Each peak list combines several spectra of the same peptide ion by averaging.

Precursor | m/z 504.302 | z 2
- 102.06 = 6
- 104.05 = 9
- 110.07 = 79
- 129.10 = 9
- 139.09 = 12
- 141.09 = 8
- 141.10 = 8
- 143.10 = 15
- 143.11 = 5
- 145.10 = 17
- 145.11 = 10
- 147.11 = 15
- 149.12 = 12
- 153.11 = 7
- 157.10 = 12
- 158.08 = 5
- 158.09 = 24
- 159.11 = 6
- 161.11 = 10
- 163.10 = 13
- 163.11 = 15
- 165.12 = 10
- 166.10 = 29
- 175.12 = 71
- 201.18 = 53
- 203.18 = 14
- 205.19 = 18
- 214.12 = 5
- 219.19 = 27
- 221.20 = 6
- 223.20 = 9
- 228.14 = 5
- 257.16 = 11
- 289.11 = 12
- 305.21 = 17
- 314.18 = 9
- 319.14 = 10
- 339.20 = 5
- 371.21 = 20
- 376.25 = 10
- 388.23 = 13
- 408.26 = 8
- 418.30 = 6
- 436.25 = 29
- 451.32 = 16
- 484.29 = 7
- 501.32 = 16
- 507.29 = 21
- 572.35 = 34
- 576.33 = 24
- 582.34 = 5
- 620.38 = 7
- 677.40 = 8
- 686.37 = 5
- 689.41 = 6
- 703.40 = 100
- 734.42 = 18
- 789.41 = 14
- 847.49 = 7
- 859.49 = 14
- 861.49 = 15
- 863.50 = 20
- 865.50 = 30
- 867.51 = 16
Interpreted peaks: y(1) 175.12, y(6) 572.35, b(1) 436.25, y(1)-NH3 158.09, b(2) 507.29, y(4)-NH3 371.21, b(5) 734.42, cleaved tag 305.21, y(5) 501.32, y(4) 388.23, y(2)-NH3 257.16, immonium M 104.05, y(3)-NH3 314.18, a(1) 408.26, b(4) 677.40, y(5)-NH3 484.29, b(3) 620.38, int. GGV 214.12, int. LGG 228.14
Putative peptide: [+304.2054]-MALGGVR
Match confidence: 99%
Calculated mass: 1006.5900 Da; Source protein: Lon protease (lon, P0A9M0); Location: 380-386; Taxon: Escherichia coli

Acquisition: The origin of the sample is Escherichia coli. MS2 fragmentation method: HCD.